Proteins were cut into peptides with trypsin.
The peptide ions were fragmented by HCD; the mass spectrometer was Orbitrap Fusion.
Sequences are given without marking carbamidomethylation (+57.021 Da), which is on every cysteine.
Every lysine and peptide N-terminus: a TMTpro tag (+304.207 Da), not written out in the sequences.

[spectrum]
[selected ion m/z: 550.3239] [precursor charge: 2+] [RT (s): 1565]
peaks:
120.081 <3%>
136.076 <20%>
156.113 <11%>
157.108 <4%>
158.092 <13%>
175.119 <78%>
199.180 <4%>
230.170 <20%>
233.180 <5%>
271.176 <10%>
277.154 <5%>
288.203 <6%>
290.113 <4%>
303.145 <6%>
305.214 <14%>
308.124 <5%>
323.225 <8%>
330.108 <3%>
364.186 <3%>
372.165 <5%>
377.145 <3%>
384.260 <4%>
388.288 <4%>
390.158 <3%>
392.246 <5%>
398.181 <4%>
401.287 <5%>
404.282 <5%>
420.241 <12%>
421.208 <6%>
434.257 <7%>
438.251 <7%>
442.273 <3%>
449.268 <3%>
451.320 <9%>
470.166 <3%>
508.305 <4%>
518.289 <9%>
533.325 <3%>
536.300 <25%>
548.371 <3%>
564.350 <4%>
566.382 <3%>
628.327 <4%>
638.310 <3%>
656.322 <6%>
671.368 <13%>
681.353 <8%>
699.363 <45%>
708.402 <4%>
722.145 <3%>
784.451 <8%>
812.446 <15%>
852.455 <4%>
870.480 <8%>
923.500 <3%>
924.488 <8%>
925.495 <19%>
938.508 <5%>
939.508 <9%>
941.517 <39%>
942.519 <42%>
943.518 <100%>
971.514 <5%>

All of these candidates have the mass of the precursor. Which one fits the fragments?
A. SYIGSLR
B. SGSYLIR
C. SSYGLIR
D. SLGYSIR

SGSYLIR, candidate B. Matching the b and y ions to the spectrum gives 5 for A, 10 for B, 7 for C and 5 for D.

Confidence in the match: 0.85
Other candidates: SGSYLLR (confidence 0.10)
Peaks accounted for (best match): 175.119 y1 | 288.203 y2 | 401.287 y3 | 564.350 y4 | 708.402 y6 | 392.246 b1 | 449.268 b2 | 536.300 b3 | 699.363 b4 | 812.446 b5 | 157.108 y1-18 | 158.092 y1-17 | 271.176 y2-17 | 384.260 y3-17 | 518.289 b3-18 | 681.353 b4-18 | 508.305 a3 | 671.368 a4 | 784.451 a5 | 290.113 int(GSY-18) | 308.124 int(GSY) | 364.186 int(SYL) | 421.208 int(GSYL) | 136.076 Y immonium | 305.214 tag ion